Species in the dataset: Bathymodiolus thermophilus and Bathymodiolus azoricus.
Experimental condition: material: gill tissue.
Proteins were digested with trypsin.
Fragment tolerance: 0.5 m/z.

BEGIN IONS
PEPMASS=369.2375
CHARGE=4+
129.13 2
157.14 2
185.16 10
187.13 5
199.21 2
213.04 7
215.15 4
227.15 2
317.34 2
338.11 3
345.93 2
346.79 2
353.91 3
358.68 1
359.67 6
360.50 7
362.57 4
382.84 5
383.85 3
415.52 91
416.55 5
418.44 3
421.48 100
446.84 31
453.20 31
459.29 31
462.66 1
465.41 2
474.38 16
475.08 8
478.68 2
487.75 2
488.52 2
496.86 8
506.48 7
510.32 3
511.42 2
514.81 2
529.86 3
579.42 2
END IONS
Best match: VIIHTARPGIVIGK [very high, 98%]
Theoretical neutral mass: 1472.9191 Da
Precursor mass error: +1.2 ppm
Share of listed intensity explained: 35%
Bonds covered: 4 of 13
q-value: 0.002
Order not shown by the fragments: I3-H4, T5-V11, I12-K14
Fragment matches: a2 185.16 | y3 317.34 | y12^3 421.48 | y13^3 459.29 | y10^2 506.48